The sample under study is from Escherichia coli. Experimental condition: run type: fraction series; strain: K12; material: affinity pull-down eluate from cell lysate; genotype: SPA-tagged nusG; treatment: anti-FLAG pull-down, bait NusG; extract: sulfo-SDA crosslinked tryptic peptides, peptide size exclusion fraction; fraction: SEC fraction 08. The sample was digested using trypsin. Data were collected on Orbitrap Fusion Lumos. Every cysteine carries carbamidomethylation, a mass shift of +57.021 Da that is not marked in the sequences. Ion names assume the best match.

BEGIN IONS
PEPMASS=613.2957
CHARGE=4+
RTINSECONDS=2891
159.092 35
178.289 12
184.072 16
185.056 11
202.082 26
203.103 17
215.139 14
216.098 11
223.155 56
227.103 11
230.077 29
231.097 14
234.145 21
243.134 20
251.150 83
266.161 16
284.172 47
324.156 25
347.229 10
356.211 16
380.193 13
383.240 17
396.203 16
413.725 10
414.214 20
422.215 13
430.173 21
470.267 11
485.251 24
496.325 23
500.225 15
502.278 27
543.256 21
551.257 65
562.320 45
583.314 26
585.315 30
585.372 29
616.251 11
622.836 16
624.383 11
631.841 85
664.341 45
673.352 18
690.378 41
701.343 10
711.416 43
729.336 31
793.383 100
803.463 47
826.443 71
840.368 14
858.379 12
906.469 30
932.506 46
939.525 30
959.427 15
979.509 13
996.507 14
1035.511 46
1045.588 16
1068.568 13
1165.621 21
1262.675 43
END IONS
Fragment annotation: 631.841 y11++, 826.443 y7, 284.172 y2, 664.341 y16+++, 711.416 y6, 1262.675 y11, 159.092 imm(W), 939.525 y8, 230.077 b2, 583.314 y10++, 202.082 a2, 324.156 int(PPE), 496.325 y4, 1165.621 y10, 543.256 int(YEHL), 430.173 int(YEH), 383.240 y3, 622.836 y11-H2O++, 356.211 y6++, 266.161 y2-H2O, 1068.568 y9, 380.193 int(EHL), 470.267 y8++, 624.383 y5, 616.251 int(WYEH), 413.725 y7++
Assignment: NDTEWYEHLPPEIDSQLVHK
Probability: 0.99
Modified residues: none | Calculated mass: 2449.1550 Da | Share of listed intensity explained: 41% | Backbone bonds with an ion: 12 of 19 | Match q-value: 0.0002 | Protein match: Quinone-dependent D-lactate dehydrogenase (dld, P06149) | Protein positions: 465-484 | Residues whose order the peaks leave open: N1-D2, T3-E4, W5-L9, H19-K20